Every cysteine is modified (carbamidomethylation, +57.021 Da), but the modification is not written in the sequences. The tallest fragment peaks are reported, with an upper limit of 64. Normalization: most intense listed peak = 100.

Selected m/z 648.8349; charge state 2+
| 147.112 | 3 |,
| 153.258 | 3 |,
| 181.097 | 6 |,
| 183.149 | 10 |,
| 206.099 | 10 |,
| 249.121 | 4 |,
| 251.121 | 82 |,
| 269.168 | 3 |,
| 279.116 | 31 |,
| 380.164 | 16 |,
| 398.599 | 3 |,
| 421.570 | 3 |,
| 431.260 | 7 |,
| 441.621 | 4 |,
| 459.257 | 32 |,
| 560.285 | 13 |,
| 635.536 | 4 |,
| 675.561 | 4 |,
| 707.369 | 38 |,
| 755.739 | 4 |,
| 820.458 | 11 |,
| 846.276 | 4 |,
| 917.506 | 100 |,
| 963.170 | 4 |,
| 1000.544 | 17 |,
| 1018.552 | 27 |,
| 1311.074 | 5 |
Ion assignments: {"147.112": "y1", "431.260": "y4", "707.369": "y6", "820.458": "y7", "917.506": "y8", "459.257": "y8++", "1018.552": "y9", "279.116": "b2", "380.164": "b3", "1000.544": "y9-H2O", "251.121": "a2", "249.121": "int(FT)"}
Suggested sequence: MFTPLFEQGVK - confident, 99%
Modified residues: none | Elemental formula: C61H93N13O16S | Theoretical neutral mass: 1295.6584 Da | Precursor mass error: -2.4 ppm | Matched intensity: 82% | Bonds covered: 6 of 10 | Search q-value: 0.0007 | Observed mass: 1295.655 Da

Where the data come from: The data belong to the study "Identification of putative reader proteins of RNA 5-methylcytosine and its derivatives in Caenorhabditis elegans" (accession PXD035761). This sample is of Caenorhabditis elegans origin. The sample: material: whole worm lysate, RNA bait pulldown; time: gravid adult; medium: NGM plates with E. coli HB101. The protease here was trypsin. Spectrometer: Q Exactive. Charge deconvolution was applied to those fragments whose charge was readable.